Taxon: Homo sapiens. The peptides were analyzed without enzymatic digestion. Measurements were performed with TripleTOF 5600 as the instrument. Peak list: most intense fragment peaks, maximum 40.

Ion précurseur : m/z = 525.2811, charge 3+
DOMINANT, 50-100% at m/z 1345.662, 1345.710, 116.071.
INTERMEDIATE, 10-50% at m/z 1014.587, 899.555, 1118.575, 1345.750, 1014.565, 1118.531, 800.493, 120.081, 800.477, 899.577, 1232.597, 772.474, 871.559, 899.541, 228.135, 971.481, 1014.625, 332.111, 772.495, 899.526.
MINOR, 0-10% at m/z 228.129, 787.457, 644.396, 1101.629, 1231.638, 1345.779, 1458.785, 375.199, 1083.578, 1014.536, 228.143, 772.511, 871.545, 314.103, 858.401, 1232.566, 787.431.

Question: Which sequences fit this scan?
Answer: {"LNFIRGVVDSEDLP": 0.99}

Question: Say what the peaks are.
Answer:
m/z 116.07: y1
m/z 228.14: b2
m/z 375.20: b3
m/z 644.40: b5
m/z 800.48: b7
m/z 899.54: b8
m/z 1014.57: b9
m/z 1101.63: b10
m/z 1345.66: b12
m/z 1458.79: b13
m/z 1083.58: b10-H2O
m/z 772.47: a7
m/z 871.56: a8
m/z 314.10: DSE-H2O internal
m/z 332.11: DSE internal
m/z 120.08: imm. F

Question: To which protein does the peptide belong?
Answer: Putative heat shock protein HSP 90-alpha A4 (HSP90AA4P, Q58FG1), residues 186 to 199 (other genes whose proteins hold it: 2).

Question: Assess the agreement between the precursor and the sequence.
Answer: The expected m/z is 525.2789, making the error +4.3 ppm.